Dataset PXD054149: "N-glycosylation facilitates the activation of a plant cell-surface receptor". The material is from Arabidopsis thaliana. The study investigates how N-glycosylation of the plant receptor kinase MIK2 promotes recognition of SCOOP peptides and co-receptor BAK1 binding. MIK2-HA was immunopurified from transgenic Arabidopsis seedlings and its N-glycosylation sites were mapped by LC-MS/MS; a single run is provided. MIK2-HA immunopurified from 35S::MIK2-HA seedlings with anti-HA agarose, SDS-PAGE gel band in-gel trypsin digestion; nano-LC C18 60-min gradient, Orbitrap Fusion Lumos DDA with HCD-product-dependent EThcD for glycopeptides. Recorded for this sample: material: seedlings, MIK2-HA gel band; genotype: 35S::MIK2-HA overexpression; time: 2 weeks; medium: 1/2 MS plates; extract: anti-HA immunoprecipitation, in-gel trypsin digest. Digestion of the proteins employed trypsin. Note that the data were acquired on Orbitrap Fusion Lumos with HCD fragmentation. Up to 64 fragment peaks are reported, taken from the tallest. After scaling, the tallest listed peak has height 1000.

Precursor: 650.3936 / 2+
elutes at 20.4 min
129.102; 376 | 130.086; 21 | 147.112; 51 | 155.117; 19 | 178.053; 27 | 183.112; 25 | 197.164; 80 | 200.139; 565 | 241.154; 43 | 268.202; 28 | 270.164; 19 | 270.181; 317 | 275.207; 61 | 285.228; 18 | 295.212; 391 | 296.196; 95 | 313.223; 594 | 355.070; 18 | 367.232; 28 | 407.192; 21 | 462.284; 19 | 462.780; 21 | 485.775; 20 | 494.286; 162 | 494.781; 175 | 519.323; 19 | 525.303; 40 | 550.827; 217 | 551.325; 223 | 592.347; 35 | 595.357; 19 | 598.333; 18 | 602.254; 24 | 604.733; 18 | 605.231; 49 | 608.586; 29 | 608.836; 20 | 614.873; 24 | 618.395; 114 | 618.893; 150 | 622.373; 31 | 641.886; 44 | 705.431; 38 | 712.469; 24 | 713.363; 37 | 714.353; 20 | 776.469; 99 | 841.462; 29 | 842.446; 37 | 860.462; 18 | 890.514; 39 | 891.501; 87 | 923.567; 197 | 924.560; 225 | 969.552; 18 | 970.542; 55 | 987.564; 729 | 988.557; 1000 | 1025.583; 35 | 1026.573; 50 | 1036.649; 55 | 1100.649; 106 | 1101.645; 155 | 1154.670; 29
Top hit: AKLPNAIM[Oxidation]AVKK
Estimated probability: 99%
PTMs: oxidation on M8; Molecular formula: C58H106N16O15S; Monoisotopic mass: 1298.7744 Da; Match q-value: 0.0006; Neutral mass: 1298.773 Da; Stretches of unproven order: M8-V10
Assignments:
987.564 y9
313.223 b3
200.139 b2
295.212 b3-H2O
129.102 y1-H2O
551.325 y10++ isotope
550.827 y10++
923.567 y9-CH4SO
494.286 y9++
618.893 p-CH4SO++ isotope
618.395 p-CH4SO++
1100.649 y10
776.469 y7
296.196 b3-NH3
275.207 y2
970.542 y9-NH3
1036.649 y10-CH4SO
147.112 y1
641.886 p-NH3++
890.514 y8
705.431 y6
1025.583 b10
592.347 y5
183.112 b2-NH3
712.469 y7-CH4SO
614.873 y11++
130.086 y1-NH3
485.775 y9-NH3++
462.284 y9-CH4SO++
595.357 b6
285.228 a3